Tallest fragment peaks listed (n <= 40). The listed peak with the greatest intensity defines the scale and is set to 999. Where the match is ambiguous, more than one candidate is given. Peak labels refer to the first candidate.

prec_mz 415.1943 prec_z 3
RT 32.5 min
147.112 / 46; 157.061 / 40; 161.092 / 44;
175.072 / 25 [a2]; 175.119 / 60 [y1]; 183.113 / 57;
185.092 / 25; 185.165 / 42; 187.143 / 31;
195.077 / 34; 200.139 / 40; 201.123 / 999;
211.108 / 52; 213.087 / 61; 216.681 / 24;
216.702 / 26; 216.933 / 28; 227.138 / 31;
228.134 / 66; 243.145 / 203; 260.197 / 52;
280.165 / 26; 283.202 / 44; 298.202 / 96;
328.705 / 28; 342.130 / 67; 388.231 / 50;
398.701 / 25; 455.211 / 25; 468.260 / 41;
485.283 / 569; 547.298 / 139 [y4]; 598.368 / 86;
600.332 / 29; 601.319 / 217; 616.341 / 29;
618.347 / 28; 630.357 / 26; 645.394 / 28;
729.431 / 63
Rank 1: SDEDIHPQFR
P(correct): 60%
Lower-ranked matches: none
Precursor neutral mass: 1242.561 Da

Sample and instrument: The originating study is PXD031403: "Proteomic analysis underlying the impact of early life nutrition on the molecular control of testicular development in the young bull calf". Derived from Bos taurus. The sample: material: testes parenchyma. Digestion of the proteins employed trypsin. Data were collected with HCD fragmentation on Q Exactive.